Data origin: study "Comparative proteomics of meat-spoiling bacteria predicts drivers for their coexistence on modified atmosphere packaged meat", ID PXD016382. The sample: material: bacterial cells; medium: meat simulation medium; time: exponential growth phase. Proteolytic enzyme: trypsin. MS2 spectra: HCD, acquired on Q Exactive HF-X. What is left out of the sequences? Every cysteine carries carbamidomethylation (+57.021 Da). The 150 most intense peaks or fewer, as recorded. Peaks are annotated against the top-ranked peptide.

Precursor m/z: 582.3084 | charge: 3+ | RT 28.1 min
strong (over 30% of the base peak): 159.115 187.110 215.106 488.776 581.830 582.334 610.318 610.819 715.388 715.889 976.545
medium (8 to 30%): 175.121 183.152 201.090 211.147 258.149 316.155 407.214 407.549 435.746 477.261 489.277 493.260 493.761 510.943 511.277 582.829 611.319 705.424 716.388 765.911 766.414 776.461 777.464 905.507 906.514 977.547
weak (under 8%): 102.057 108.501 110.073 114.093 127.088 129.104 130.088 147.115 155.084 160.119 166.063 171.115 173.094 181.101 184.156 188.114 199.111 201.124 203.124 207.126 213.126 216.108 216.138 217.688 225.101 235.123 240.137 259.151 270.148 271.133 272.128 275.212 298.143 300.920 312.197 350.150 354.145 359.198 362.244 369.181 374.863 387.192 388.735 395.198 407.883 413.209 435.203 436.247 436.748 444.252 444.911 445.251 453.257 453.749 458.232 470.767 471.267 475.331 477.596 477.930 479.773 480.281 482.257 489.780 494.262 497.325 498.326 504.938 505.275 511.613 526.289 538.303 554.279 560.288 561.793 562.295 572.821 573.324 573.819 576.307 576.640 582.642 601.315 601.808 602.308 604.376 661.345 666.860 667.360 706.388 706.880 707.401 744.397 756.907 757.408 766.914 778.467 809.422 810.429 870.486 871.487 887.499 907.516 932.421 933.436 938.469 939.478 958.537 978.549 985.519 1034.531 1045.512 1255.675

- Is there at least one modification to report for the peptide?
  Yes. To be listed: deamidation on N8.

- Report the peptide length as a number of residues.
  15 residues in total.

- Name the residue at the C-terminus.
  The residue is arginine (R).

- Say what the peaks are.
  175.12: y1, 497.33: y4, 870.49: y7, 435.75: y7 2+, 985.52: y8, 493.26: y8 2+, 561.79: y9 2+, 610.32: y10 2+, 666.86: y11 2+, 715.39: y12 2+, 477.26: y12 3+, 765.91: y13 2+, 510.94: y13 3+, 215.11: b2, 316.16: b3, 413.21: b4, 601.81: y10-NH3 2+, 706.88: y12-NH3 2+, 756.91: y13-H2O 2+, 298.14: b3-H2O, 395.20: b4-H2O, 187.11: a2, 576.31: p-H2O 3+, 171.12: int TP-CO, 181.10: int TP-H2O, 183.15: int PI-CO, 199.11: int TP, 201.12: int VT, 207.13: int PH-CO, 211.15: int PI, 235.12: int PH, 312.20: int TPI, 350.15: int PHN[Deamidated], 560.29: int PIPHN[Deamidated], 110.07: Imm-H, 184.16: int PI-CO isotope, 188.11: a2 isotope, 216.11: b2 isotope, 436.25: y7 2+ isotope, 436.75: y7 2+ 2nd isotope, 477.60: y12 3+ isotope, 477.93: y12 3+ 2nd isotope, 493.76: y8 2+ isotope, 494.26: y8 2+ 2nd isotope, 498.33: y4 isotope, 511.28: y13 3+ isotope, 511.61: y13 3+ 2nd isotope, 562.30: y9 2+ isotope, 576.64: p-H2O 3+ isotope, 602.31: y10-NH3 2+ isotope, 610.82: y10 2+ isotope, 611.32: y10 2+ 2nd isotope, 667.36: y11 2+ isotope, 715.89: y12 2+ isotope, 716.39: y12 2+ 2nd isotope, 757.41: y13-H2O 2+ isotope, 766.41: y13 2+ isotope, 766.91: y13 2+ 2nd isotope, 871.49: y7 isotope

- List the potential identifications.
  DVTPIPHN[Deamidated]GCRPPKR
Certainty: 99%